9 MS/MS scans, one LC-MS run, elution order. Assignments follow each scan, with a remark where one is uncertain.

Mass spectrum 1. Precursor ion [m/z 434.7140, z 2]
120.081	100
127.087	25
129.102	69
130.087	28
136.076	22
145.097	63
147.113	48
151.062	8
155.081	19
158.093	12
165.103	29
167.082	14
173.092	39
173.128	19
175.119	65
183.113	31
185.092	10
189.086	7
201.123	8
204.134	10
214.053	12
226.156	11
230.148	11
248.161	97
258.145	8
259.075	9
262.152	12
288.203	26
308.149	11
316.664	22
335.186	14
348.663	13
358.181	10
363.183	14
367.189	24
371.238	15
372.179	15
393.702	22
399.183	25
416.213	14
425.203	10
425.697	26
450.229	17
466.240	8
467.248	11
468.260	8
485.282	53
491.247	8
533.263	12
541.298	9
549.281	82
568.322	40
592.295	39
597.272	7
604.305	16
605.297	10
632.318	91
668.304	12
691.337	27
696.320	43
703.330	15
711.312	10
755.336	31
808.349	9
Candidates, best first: {"ISAM[Oxidation]TSSR": "90%"}
Precursor mass error: +1.6 ppm
Peak identities:
175.119	y1
262.152	y2
450.229	y4
597.272	y5
668.304	y6
755.336	y7
201.123	b2
158.093	y1-NH3
604.305	y6-CH4SO
691.337	y7-CH4SO
183.113	b2-H2O
173.128	a2

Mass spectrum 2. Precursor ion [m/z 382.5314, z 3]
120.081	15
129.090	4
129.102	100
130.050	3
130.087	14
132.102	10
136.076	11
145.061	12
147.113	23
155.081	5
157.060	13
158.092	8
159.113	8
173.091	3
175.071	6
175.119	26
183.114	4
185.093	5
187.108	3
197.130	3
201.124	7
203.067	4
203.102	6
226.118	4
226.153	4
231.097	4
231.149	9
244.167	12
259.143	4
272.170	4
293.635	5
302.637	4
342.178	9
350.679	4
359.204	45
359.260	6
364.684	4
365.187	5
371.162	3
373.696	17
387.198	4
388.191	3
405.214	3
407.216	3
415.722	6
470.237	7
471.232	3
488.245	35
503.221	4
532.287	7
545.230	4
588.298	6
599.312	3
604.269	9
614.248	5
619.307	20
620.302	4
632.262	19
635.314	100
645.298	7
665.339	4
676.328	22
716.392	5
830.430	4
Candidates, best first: {"SDINKNETPK": "90%"}
Precursor mass error: -0.0 ppm
Species: Arabidopsis thaliana
Peak identities:
147.113	y1
244.167	y2
588.298	y5
716.392	y6
830.430	y7
415.722	y7²⁺
203.067	b2
129.102	y1-H2O
130.087	y1-NH3
226.153	y2-H2O
175.071	a2

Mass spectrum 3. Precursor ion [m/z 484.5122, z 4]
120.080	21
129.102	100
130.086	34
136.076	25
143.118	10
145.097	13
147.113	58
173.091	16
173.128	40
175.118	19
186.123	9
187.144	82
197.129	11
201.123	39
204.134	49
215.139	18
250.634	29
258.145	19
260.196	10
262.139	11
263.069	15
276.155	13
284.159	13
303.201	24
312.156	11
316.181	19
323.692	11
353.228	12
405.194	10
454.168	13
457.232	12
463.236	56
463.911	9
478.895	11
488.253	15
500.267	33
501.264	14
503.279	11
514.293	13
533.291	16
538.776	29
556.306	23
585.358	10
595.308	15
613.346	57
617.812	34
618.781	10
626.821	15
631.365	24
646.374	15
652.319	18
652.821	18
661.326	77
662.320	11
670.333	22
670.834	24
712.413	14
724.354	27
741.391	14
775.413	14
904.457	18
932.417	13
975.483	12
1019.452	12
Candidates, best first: {"VHNASLSAQPALVENEKK": "60%"}
Peak identities:
147.113	y1
514.293	y9²⁺
538.776	b11²⁺
595.308	b12²⁺
129.102	y1-H2O
130.086	y1-NH3
501.264	y4-NH3
405.194	b4-NH3
Apparently also in the isolation window: RPVM[Oxidation]IVQGPPGTGK/3 at m/z 484.94, with y2 204.134, b3 353.228, b4 500.267, y6 556.306, b5 613.346, b6 712.413, y8 741.391

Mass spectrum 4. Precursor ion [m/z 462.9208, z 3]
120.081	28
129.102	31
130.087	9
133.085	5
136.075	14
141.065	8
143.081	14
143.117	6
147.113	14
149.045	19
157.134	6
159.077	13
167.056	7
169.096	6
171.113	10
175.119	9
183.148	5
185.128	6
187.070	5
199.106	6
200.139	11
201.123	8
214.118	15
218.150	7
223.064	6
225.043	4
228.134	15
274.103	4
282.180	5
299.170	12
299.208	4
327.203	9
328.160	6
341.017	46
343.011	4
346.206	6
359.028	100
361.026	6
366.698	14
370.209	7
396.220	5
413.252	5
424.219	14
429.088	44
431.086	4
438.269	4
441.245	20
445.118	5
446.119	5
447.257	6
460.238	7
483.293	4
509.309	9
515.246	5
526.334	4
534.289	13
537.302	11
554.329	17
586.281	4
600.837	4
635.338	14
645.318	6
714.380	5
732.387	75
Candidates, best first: {"GESEGLLKLPTDK": "90%"}
Precursor mass error: +0.3 ppm
Peak identities:
147.113	y1
460.238	y4
600.837	y11²⁺
187.070	b2
274.103	b3
129.102	y1-H2O
130.087	y1-NH3
159.077	a2

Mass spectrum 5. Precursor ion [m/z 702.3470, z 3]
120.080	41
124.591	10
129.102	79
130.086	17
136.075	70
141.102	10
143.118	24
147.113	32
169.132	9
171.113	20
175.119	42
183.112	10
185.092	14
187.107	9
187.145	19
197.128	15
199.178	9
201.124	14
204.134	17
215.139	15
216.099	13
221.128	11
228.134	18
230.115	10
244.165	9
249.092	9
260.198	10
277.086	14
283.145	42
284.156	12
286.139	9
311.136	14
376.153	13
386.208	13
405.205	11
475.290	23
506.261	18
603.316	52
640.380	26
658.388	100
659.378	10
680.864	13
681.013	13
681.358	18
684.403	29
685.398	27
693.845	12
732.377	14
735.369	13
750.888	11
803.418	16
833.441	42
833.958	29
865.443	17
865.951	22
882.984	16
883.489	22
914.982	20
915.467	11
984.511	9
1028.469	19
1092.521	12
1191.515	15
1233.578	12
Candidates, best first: {"M[Oxidation]EVTQRPPM[Oxidation]AVTNAVSWR": "90%"}
Precursor mass error: -0.1 ppm
Peak identities:
175.119	y1
732.377	y6
750.888	y13²⁺
865.443	y15²⁺
914.982	y16²⁺
277.086	b2
376.153	b3
915.467	y8-NH3
833.441	y15-CH4SO²⁺
882.984	y16-CH4SO²⁺
249.092	a2
681.013	parent-CH4SO³⁺
865.951	y15²⁺ M+1
883.489	y16-CH4SO²⁺ M+1

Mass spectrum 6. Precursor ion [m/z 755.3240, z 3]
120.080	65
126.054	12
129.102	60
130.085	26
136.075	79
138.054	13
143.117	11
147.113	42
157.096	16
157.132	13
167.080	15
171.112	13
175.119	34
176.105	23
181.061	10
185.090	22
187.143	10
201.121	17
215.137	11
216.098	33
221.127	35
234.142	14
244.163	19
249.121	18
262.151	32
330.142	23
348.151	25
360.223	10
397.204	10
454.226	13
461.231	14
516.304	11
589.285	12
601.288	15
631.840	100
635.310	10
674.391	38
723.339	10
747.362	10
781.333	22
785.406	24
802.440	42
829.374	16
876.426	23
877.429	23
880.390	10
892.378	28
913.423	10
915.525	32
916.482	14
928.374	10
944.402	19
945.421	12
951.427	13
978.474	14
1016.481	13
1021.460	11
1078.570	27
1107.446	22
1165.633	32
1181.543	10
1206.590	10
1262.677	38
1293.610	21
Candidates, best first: {"KFNDEFM[Oxidation]TQYDNNFGYSK": "90%"}
Precursor mass error: -1.2 ppm
Species: Arabidopsis thaliana
Peak identities:
147.113	y1
234.142	y2
397.204	y3
454.226	y4
601.288	y5
829.374	y7
944.402	y8
928.374	b7
129.102	y1-H2O
130.085	y1-NH3
120.080	F immonium
136.075	Y immonium

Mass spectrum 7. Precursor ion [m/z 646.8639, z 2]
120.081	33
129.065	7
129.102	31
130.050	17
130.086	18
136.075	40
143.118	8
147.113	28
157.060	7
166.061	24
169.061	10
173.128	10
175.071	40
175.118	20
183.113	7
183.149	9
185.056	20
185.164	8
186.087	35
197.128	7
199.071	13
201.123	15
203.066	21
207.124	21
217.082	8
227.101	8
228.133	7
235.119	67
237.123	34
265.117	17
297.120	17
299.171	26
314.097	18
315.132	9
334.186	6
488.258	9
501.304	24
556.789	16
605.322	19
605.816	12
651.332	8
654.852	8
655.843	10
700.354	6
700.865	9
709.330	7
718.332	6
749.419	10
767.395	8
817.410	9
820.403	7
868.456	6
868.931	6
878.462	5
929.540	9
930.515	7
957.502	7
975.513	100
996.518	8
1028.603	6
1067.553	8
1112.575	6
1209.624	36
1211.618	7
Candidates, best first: {"TYVNNLIQTVK": "90%"}
Precursor mass error: -0.3 ppm
Peak identities:
147.113	y1
929.540	y8
1028.603	y9
265.117	b2
129.102	y1-H2O
130.086	y1-NH3
237.123	a2
136.075	Y immonium

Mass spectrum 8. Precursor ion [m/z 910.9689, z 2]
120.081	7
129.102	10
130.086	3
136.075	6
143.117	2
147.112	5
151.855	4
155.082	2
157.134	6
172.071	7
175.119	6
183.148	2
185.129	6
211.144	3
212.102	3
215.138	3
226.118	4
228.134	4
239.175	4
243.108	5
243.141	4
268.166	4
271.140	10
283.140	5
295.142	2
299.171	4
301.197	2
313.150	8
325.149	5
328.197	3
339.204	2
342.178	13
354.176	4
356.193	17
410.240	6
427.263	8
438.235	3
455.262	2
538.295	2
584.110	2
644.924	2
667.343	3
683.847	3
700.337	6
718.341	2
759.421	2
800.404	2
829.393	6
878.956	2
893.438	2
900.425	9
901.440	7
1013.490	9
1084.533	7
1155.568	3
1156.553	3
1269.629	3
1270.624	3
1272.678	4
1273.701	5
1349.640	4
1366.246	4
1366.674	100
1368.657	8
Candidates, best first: {"ALNGVPNAALAEYYAQR": "99%"}
Precursor mass error: +0.9 ppm
Peak identities:
175.119	y1
700.337	y5
829.393	y6
900.425	y7
1013.490	y8
1084.533	y9
1155.568	y10
1269.629	y11
1366.674	y12
683.847	y12²⁺
185.129	b2
299.171	b3
356.193	b4
455.262	b5
1349.640	y12-NH3
438.235	b5-NH3
157.134	a2
328.197	a4
427.263	a5
172.071	int NG
212.102	int PN
228.134	int LN
271.140	int NGV
283.140	int PNA
354.176	int PNAA
538.295	int PNAALA
136.075	Y immonium
1270.624	y11 M+1

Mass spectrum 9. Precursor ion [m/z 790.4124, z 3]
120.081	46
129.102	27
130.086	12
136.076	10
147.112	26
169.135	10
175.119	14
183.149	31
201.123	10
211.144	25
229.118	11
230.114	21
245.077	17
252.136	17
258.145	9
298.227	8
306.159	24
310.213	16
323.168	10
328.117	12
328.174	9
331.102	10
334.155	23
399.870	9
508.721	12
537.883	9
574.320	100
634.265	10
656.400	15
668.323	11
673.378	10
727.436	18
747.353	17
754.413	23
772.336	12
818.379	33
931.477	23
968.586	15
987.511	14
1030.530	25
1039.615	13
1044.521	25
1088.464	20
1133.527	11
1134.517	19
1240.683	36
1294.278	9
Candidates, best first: {"TQSPIQVIDETLGGEQVPQTTK": "90%"}
Precursor mass error: +1.3 ppm
Peak identities:
147.112	y1
574.320	y5
673.378	y6
987.511	y9
1044.521	y10
230.114	b2
754.413	b7
129.102	y1-H2O
130.086	y1-NH3

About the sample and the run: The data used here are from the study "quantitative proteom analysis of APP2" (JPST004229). The sample was prepared from Arabidopsis thaliana. Protein digestion was performed with trypsin. Instrument: Orbitrap Exploris 480; fragmentation: HCD.